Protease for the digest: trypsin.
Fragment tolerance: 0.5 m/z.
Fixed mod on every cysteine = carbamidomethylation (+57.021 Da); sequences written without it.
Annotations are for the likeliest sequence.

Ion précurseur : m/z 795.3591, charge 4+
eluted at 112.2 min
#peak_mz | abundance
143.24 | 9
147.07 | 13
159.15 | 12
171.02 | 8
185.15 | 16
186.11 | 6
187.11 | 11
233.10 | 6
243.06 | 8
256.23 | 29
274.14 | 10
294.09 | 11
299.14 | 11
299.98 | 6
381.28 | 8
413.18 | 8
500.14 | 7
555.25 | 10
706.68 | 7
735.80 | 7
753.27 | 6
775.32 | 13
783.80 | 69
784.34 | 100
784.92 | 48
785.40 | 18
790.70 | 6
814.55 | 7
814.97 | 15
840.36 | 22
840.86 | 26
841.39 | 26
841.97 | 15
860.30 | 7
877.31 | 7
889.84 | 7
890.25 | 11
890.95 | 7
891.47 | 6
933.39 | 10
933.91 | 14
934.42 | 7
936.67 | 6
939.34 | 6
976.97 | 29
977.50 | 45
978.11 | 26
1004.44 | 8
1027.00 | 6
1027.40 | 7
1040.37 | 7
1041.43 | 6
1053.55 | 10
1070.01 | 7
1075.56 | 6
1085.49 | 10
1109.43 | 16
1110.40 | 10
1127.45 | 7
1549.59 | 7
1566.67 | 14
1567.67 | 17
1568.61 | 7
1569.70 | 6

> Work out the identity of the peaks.
147.07 -> y1 +K, 294.09 -> y2 +F, 381.28 -> y3 +S, 1566.67 -> y14, 784.34 -> y14^2, 890.25 -> y16^2 +VL, 933.91 -> y17^2 +S, 976.97 -> y18^2 +S, 1027.00 -> y19^2 +V, 1070.01 -> y20^2 +S, 171.02 -> b2 +AV, 299.14 -> b3 +Q, 413.18 -> b4 +N, 500.14 -> b5 +S, 877.31 -> b8 +CGC, 1040.37 -> b9 +Y, 1127.45 -> b10 +S, 1549.59 -> y14-17, 860.30 -> b8-17, 1109.43 -> b10-18, 143.24 -> a2, 775.32 -> y14-17^2 or y14-18^2, 840.36 -> y15^2 or y23^3, 159.15 -> imm W, 1041.43 -> b9 M+1

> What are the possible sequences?
AVQNSCGCYSVSSVLPGCAERWNSGASFK
Certainty: secure

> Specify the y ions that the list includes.
y1, y2, y3, y14, y16, y17, y18, y19 and y20.

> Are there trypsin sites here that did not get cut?
1, located after R21.